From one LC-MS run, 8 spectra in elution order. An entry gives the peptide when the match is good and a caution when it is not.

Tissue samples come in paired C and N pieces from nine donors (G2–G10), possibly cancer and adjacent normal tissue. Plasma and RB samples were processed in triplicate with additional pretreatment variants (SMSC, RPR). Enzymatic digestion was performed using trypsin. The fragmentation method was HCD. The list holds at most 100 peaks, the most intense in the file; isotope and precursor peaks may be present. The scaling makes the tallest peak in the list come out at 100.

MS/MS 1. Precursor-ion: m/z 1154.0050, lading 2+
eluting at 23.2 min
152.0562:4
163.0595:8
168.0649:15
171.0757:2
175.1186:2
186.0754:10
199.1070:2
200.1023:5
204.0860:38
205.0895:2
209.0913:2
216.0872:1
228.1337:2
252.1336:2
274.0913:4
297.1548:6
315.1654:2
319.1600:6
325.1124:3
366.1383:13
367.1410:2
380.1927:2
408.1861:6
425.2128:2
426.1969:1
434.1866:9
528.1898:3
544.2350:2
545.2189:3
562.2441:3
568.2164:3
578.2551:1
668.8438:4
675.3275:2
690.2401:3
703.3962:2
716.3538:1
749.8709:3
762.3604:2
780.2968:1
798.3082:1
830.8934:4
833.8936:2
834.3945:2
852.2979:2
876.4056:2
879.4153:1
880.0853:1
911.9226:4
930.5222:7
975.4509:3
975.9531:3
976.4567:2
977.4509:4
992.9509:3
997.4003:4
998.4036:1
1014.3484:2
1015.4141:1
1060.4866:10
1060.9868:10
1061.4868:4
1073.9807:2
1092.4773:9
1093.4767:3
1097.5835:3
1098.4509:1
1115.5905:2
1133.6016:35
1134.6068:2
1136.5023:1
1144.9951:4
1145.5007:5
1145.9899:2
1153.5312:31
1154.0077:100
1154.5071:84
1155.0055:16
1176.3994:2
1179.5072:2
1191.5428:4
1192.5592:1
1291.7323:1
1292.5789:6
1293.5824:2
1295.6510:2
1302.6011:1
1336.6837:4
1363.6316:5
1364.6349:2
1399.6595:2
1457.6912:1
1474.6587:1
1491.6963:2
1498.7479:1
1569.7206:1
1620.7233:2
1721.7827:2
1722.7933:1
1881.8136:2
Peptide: EPAQC[+57.0215]TEQATVDTNSLQN[+0.9840]GDK (firm)
Error: -0.6 ppm
Observed mass: 2305.995 Da
Peak annotations: 319.1600 [y3] | 434.1866 [y4] | 562.2441 [y5] | 675.3275 [y6] | 762.3604 [y7] | 876.4056 [y8] | 977.4509 [y9] | 1092.4773 [y10] | 1191.5428 [y11] | 1292.5789 [y12] | 1363.6316 [y13] | 1491.6963 [y14] | 1620.7233 [y15] | 1721.7827 [y16] | 1881.8136 [y17] | 426.1969 [b4] | 1015.4141 [b9] | 544.2350 [y5-H2O] | 545.2189 [y5-NH3] | 1474.6587 [y14-NH3] | 209.0913 [b2-H2O] | 408.1861 [b4-H2O] | 568.2164 [b5-H2O] | 798.3082 [b7-H2O] | 997.4003 [b9-H2O] | 1098.4509 [b10-H2O] | 199.1070 [a2] | 1144.9951 [p-H2O++] | 1154.0077 [p++] | 297.1548 [int PAQ] | 315.1654 [int NSL] | 998.4036 [b9-H2O iso1] | 1093.4767 [y10 iso1] | 1145.5007 [p-H2O++ iso1] | 1154.5071 [p++ iso1] | 1155.0055 [p++ iso2] | 1293.5824 [y12 iso1] | 1364.6349 [y13 iso1] | 1722.7933 [y16 iso1]

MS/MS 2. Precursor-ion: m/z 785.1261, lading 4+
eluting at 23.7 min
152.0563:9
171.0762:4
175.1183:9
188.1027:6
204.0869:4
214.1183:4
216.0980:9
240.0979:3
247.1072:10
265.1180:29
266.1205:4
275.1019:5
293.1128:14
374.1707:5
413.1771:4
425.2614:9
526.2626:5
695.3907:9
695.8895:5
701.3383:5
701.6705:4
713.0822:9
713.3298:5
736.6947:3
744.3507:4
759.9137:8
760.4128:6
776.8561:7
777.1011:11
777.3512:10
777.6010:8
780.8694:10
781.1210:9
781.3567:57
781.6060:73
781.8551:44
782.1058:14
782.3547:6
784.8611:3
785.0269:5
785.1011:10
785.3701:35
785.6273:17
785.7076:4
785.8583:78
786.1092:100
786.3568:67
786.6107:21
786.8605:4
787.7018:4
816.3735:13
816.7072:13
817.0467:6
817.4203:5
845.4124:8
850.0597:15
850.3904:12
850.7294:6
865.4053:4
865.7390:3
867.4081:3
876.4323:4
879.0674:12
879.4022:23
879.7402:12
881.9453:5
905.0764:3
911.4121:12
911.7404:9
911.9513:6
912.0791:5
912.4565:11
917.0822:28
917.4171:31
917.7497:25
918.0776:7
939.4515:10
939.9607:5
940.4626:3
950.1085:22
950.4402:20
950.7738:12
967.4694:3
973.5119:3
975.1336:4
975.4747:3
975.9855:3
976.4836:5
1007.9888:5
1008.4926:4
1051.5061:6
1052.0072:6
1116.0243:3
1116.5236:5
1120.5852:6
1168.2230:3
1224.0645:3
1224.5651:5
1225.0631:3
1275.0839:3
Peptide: NTNTINN[+0.9840]GTQQQAQSM[+15.9949]TTTIKPGDDWKK (fair); else NTNTIN[+0.9840]NGTQQQAQSM[+15.9949]TTTIKPGDDWKK (speculative)
Same sequence; the site is what is uncertain.
Observed mass: 3136.475 Da
Peak annotations (first sequence): 845.4124 [y7] | 973.5119 [y8] | 876.4323 [y15++] | 911.9513 [y16++] | 865.4053 [y23+++] | 216.0980 [b2] | 1224.0645 [b23++] | 967.4694 [y17-NH3++] | 413.1771 [b4-H2O] | 526.2626 [b5-H2O] | 188.1027 [a2] | 780.8694 [p-NH3++++] | 781.1210 [p-NH3++++ iso1] | 865.7390 [y23+++ iso1] | 912.4565 [y16++ iso1] | 1224.5651 [b23++ iso1] | 1225.0631 [b23++ iso2]

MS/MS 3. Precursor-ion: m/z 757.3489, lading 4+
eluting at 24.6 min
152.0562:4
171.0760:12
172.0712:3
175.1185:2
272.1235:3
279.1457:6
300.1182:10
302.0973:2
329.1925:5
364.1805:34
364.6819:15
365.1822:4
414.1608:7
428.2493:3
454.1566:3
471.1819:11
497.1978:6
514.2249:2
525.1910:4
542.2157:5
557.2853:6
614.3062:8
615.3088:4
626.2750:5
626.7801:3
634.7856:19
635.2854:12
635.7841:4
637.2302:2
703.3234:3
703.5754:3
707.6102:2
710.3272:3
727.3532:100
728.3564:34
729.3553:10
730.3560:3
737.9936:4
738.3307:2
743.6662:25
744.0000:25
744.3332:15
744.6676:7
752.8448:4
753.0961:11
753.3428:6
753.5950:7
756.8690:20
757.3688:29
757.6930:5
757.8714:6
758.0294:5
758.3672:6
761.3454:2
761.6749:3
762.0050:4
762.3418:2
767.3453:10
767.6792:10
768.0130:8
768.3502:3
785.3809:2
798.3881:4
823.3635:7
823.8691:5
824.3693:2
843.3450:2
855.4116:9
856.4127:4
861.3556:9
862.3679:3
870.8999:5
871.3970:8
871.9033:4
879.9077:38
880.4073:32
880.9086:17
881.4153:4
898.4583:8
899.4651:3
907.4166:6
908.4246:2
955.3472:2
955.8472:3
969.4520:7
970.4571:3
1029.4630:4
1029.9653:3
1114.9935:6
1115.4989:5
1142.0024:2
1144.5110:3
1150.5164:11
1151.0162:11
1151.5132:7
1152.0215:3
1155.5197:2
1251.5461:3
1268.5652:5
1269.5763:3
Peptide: NGEKGET[+79.9663]GAPGLKGEN[+0.9840]GLPGENGAPGPMGPR (speculative); else N[+0.9840]GEKGET[+79.9663]GAPGLKGENGLPGENGAPGPMGPR (speculative); else NGEKGET[+79.9663]GAPGLKGENGLPGEN[+0.9840]GAPGPMGPR (speculative)
Observed mass: 3025.366 Da
Peak annotations (first sequence): 175.1185 [y1] | 329.1925 [y3] | 557.2853 [y5] | 279.1457 [y5++] | 614.3062 [y6] | 172.0712 [b2] | 752.8448 [p-H2O++++] | 753.0961 [p-NH3++++] | 615.3088 [y6 iso1] | 753.3428 [p-NH3++++ iso1] | 753.5950 [p-NH3++++ iso2]

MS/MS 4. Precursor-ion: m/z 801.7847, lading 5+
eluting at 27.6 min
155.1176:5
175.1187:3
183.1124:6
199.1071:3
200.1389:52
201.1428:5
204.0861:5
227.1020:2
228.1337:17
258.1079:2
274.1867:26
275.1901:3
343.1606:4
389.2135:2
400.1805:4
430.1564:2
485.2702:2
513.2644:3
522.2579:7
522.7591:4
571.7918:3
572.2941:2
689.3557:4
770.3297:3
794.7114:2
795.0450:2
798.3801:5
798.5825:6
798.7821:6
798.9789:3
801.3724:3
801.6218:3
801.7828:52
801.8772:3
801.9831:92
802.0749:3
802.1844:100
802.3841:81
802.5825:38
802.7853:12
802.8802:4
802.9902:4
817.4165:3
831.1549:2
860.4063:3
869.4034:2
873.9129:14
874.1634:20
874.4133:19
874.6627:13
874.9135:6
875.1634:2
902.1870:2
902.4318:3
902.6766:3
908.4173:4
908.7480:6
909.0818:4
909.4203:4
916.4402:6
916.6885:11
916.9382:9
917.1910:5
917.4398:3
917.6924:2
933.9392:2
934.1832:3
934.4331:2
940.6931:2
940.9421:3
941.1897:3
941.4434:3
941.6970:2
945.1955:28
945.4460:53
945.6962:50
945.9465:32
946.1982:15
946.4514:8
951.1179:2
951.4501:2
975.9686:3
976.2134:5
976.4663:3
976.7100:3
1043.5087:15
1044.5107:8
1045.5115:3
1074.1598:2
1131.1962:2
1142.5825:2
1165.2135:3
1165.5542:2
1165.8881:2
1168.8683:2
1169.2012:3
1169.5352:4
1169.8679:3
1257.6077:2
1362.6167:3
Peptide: NIDGIGDQEVIKPEN[+0.9840]GEHQDSTLKEDVPEQGKDDVR (fair); else NIDGIGDQEVIKPENGEHQ[+0.9840]DSTLKEDVPEQGKDDVR (speculative)
Same sequence; the site is what is uncertain.
Observed mass: 4003.887 Da
Peak annotations (first sequence): 175.1187 [y1] | 274.1867 [y2] | 389.2135 [y3] | 689.3557 [y6] | 817.4165 [y7] | 1043.5087 [y9] | 522.2579 [y9++] | 1142.5825 [y10] | 571.7918 [y10++] | 1257.6077 [y11] | 794.7114 [y21+++] | 908.4173 [y24+++] | 951.1179 [y25+++] | 228.1337 [b2] | 343.1606 [b3] | 400.1805 [b4] | 513.2644 [b5] | 200.1389 [a2] | 485.2702 [a5] | 798.3801 [p-NH3^5] | 801.7828 [p^5] | 430.1564 [int GDQE] | 201.1428 [a2 iso1] | 275.1901 [y2 iso1] | 522.7591 [y9++ iso1] | 572.2941 [y10++ iso1] | 795.0450 [y21+++ iso1] | 798.5825 [p-NH3^5 iso1] | 798.7821 [p-NH3^5 iso2] | 798.9789 [p-NH3^5 iso3] | 801.9831 [p^5 iso1] | 802.1844 [p^5 iso2] | 802.3841 [p^5 iso3] | 908.7480 [y24+++ iso1] | 909.0818 [y24+++ iso2] | 909.4203 [y24+++ iso3] | 951.4501 [y25+++ iso1] | 1044.5107 [y9 iso1] | 1045.5115 [y9 iso2]

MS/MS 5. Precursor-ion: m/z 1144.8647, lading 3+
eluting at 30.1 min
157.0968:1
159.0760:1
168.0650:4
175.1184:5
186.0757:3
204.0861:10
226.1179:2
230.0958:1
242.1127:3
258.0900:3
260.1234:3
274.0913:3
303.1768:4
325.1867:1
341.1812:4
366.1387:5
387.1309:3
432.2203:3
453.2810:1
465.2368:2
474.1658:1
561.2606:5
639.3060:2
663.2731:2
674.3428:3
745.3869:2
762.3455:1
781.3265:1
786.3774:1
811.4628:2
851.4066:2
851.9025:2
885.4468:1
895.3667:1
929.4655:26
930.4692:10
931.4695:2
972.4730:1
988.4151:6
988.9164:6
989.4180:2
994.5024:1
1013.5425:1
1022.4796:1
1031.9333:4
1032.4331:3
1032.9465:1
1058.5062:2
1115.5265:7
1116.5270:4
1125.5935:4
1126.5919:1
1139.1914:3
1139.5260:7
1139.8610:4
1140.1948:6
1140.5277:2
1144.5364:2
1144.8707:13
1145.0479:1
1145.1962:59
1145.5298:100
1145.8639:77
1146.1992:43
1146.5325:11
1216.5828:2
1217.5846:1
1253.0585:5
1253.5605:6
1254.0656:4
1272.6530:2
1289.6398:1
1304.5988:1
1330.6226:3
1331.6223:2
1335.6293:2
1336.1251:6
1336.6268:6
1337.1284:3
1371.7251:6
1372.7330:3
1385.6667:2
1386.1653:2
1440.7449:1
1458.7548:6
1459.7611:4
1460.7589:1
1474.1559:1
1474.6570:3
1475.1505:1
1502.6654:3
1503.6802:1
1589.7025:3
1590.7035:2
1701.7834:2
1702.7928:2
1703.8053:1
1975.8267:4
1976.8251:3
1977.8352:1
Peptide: SSM[+15.9949]QNVVPIGEGDSVDVPQ[+0.9840]DSESQLQEQEKR (speculative); else SSM[+15.9949]QNVVPIGEGDSVDVPQDSESQLQEQEKR isolated at M+1 (speculative)
The extra dalton could be deamidation or an isotope peak.
Observed mass: 3431.572 Da
Peak annotations (first sequence): 175.1184 [y1] | 1702.7928 [y14] | 851.9025 [y14++] | 1336.1251 [y24++] | 1385.6667 [y25++] | 663.2731 [b6] | 762.3455 [b7] | 972.4730 [b9] | 1139.1914 [p-NH3+++] | 1139.5260 [p-NH3+++ iso1] | 1139.8610 [p-NH3+++ iso2] | 1140.1948 [p-NH3+++ iso3] | 1336.6268 [y24++ iso1] | 1337.1284 [y24++ iso2] | 1386.1653 [y25++ iso1] | 1703.8053 [y14 iso1]

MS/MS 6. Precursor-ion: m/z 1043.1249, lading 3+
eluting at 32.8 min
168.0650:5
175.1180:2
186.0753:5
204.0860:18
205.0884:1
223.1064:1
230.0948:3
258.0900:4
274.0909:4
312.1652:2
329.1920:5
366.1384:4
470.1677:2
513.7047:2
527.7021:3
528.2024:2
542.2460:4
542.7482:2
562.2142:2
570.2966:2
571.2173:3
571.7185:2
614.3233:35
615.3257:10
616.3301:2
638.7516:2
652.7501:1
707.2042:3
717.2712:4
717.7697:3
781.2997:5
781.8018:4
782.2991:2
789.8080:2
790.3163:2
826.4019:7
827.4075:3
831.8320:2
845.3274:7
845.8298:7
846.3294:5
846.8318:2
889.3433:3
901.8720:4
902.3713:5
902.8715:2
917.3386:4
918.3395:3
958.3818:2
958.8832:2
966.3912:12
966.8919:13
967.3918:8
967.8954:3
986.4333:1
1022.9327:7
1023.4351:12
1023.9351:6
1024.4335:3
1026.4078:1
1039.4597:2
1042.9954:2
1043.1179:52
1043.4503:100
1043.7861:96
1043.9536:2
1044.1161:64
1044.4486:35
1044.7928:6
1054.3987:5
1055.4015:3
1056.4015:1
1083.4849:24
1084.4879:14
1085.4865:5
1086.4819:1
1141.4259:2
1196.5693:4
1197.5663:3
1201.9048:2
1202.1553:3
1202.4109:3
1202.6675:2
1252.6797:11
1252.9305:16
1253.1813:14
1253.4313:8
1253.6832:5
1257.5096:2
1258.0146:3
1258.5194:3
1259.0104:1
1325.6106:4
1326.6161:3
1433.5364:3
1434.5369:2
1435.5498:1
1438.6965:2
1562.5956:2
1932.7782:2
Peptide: C[+39.9949]SC[+57.0215]C[+57.0215]RPLHSYEQQLELPC[+57.0215]PDPSTPGR (fair)
Observed mass: 3126.353 Da
Peak annotations: 175.1180 [y1] | 329.1920 [y3] | 614.3233 [y6] | 826.4019 [y8] | 986.4333 [y9] | 1083.4849 [y10] | 542.2460 [y10++] | 1196.5693 [y11] | 1325.6106 [y12] | 1438.6965 [y13] | 707.2042 [b5] | 917.3386 [b7] | 1054.3987 [b8] | 527.7021 [b8++] | 1141.4259 [b9] | 571.2173 [b9++] | 652.7501 [b10++] | 1433.5364 [b11] | 717.2712 [b11++] | 781.2997 [b12++] | 845.3274 [b13++] | 901.8720 [b14++] | 966.3912 [b15++] | 1022.9327 [b16++] | 1257.5096 [b20++] | 312.1652 [y3-NH3] | 562.2142 [b9-H2O++] | 889.3433 [a7] | 1026.4078 [a8] | 1043.1179 [p+++] | 230.0948 [int PC[+57.0215]-CO] | 258.0900 [int PC[+57.0215]] | 470.1677 [int PC[+57.0215]PD] | 528.2024 [b8++ iso1] | 542.7482 [y10++ iso1] | 571.7185 [b9++ iso1] | 615.3257 [y6 iso1] | 616.3301 [y6 iso2] | 717.7697 [b11++ iso1] | 781.8018 [b12++ iso1] | 782.2991 [b12++ iso2] | 827.4075 [y8 iso1] | 845.8298 [b13++ iso1] | 846.3294 [b13++ iso2] | 846.8318 [b13++ iso3] | 902.3713 [b14++ iso1] | 902.8715 [b14++ iso2] | 918.3395 [b7 iso1] | 966.8919 [b15++ iso1] | 967.3918 [b15++ iso2] | 967.8954 [b15++ iso3] | 1023.4351 [b16++ iso1] | 1023.9351 [b16++ iso2] | 1024.4335 [b16++ iso3] | 1043.4503 [p+++ iso1] | 1043.7861 [p+++ iso2] | 1044.1161 [p+++ iso3] | 1055.4015 [b8 iso1] | 1056.4015 [b8 iso2] | 1084.4879 [y10 iso1] | 1085.4865 [y10 iso2] | 1086.4819 [y10 iso3] | 1197.5663 [y11 iso1] | 1258.0146 [b20++ iso1] | 1258.5194 [b20++ iso2] | 1259.0104 [b20++ iso3] | 1326.6161 [y12 iso1] | 1434.5369 [b11 iso1] | 1435.5498 [b11 iso2]

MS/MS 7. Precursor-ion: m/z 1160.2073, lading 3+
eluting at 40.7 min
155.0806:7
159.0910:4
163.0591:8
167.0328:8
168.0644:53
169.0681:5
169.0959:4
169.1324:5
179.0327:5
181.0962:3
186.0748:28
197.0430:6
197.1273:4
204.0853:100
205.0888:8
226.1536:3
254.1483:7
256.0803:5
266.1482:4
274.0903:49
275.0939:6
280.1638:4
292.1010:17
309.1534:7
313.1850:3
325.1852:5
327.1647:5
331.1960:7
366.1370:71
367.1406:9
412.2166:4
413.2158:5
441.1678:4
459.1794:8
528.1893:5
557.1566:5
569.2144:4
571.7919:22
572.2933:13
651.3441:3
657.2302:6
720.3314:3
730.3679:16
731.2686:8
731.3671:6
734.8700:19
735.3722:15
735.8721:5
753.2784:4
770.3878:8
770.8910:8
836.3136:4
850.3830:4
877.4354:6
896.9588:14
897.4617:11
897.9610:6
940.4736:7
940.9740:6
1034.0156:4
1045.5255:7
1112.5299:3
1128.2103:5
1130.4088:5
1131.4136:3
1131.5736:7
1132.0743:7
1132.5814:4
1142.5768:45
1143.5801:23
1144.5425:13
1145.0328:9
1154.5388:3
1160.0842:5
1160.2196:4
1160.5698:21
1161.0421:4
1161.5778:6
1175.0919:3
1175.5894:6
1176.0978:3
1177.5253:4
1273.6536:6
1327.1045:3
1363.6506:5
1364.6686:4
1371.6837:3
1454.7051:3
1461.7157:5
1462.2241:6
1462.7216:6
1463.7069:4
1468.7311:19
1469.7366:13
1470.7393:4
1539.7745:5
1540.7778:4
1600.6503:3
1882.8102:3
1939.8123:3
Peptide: S[+79.9663]SSSQPVT[+79.9663]PVSPVWSPGVAPTQPPAFPTSNPSK (tentative); else SSSS[+79.9663]QPVT[+79.9663]PVSPVWSPGVAPTQPPAFPTSNPSK (speculative); else SS[+79.9663]SSQPVT[+79.9663]PVSPVWSPGVAPTQPPAFPTSNPSK (speculative); else SSS[+79.9663]SQPVT[+79.9663]PVSPVWSPGVAPTQPPAFPTSNPSK (speculative)
Same sequence; the site is what is uncertain.
Observed mass: 3477.600 Da
Peak annotations (first sequence): 331.1960 [y3] | 730.3679 [y7] | 877.4354 [y8] | 1045.5255 [y10] | 1142.5768 [y11] | 571.7919 [y11++] | 1371.6837 [y13] | 1468.7311 [y14] | 734.8700 [y14++] | 1539.7745 [y15] | 770.3878 [y15++] | 896.9588 [y18++] | 940.4736 [y19++] | 1131.5736 [y22++] | 1175.0919 [y23++] | 1363.6506 [y26++] | 1461.7157 [y28++] | 557.1566 [b5] | 753.2784 [b7] | 1130.4088 [b10] | 1939.8123 [b18] | 313.1850 [y3-H2O] | 459.1794 [b5-H3PO4] | 836.3136 [b8-H3PO4] | 254.1483 [int PGV] | 266.1482 [int PPA] | 309.1534 [int PTQ-H2O] | 325.1852 [int QPV] | 327.1647 [int PTQ] | 412.2166 [int SQPV] | 413.2158 [int PPAF] | 159.0910 [imm W] | 572.2933 [y11++ iso1] | 731.3671 [y7 iso1] | 735.3722 [y14++ iso1] | 735.8721 [y14++ iso2] | 770.8910 [y15++ iso1] | 897.4617 [y18++ iso1] | 897.9610 [y18++ iso2] | 940.9740 [y19++ iso1] | 1131.4136 [b10 iso1] | 1132.0743 [y22++ iso1] | 1132.5814 [y22++ iso2] | 1143.5801 [y11 iso1] | 1175.5894 [y23++ iso1] | 1176.0978 [y23++ iso2] | 1462.2241 [y28++ iso1] | 1462.7216 [y28++ iso2] | 1469.7366 [y14 iso1] | 1470.7393 [y14 iso2] | 1540.7778 [y15 iso1]

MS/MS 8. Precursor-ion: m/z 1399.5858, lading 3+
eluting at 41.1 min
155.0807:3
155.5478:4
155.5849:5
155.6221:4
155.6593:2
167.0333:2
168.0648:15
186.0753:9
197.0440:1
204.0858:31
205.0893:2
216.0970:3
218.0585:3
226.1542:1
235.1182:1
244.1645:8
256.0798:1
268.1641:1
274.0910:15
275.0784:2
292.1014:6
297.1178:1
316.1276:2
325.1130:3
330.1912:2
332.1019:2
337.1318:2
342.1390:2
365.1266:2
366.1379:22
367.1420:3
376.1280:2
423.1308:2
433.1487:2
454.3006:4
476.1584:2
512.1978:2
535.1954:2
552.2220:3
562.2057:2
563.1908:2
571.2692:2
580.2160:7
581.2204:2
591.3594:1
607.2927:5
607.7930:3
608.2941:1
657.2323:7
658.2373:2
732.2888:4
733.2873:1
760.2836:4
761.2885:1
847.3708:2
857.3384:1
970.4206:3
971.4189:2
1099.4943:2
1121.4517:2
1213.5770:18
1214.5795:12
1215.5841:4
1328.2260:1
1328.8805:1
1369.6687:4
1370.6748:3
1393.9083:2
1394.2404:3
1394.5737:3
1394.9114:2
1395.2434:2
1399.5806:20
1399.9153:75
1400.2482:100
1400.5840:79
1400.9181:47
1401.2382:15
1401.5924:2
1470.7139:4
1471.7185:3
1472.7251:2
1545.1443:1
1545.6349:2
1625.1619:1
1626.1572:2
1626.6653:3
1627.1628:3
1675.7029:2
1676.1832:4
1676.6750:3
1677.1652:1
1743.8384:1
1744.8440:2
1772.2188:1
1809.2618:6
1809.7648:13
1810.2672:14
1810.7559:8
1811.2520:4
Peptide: TNC[+57.0215]GFPGITSDQC[+57.0215]FDNGC[+57.0215]C[+57.0215]FDSSVTGVPW[+31.9898]C[+57.0215]FHPLPK (tentative)
Observed mass: 4195.736 Da
Peak annotations: 244.1645 [y2] | 454.3006 [y4] | 591.3594 [y5] | 1213.5770 [y9] | 607.2927 [y9++] | 1369.6687 [y11] | 1470.7139 [y12] | 1743.8384 [y15] | 1625.1619 [y27++] | 1809.2618 [y31++] | 216.0970 [b2] | 376.1280 [b3] | 433.1487 [b4] | 580.2160 [b5] | 847.3708 [b8] | 226.1542 [y2-H2O] | 1099.4943 [y8-NH3] | 562.2057 [b5-H2O] | 563.1908 [b5-NH3] | 552.2220 [a5] | 1393.9083 [p-NH3+++] | 1399.5806 [p+++] | 268.1641 [int PGI] | 332.1019 [int NC[+57.0215]G] | 365.1266 [int C[+57.0215]GF] | 423.1308 [int C[+57.0215]FD] | 476.1584 [int PW[+31.9898]C[+57.0215]] | 571.2692 [int PGITSD] | 760.2836 [int PW[+31.9898]C[+57.0215]FH] | 857.3384 [int PW[+31.9898]C[+57.0215]FHP] | 581.2204 [b5 iso1] | 607.7930 [y9++ iso1] | 608.2941 [y9++ iso2] | 761.2885 [int PW[+31.9898]C[+57.0215]FH iso1] | 1214.5795 [y9 iso1] | 1215.5841 [y9 iso2] | 1370.6748 [y11 iso1] | 1394.2404 [p-NH3+++ iso1] | 1394.5737 [p-NH3+++ iso2] | 1394.9114 [p-NH3+++ iso3] | 1399.9153 [p+++ iso1] | 1400.2482 [p+++ iso2] | 1400.5840 [p+++ iso3] | 1471.7185 [y12 iso1] | 1472.7251 [y12 iso2] | 1744.8440 [y15 iso1] | 1809.7648 [y31++ iso1] | 1810.2672 [y31++ iso2] | 1810.7559 [y31++ iso3]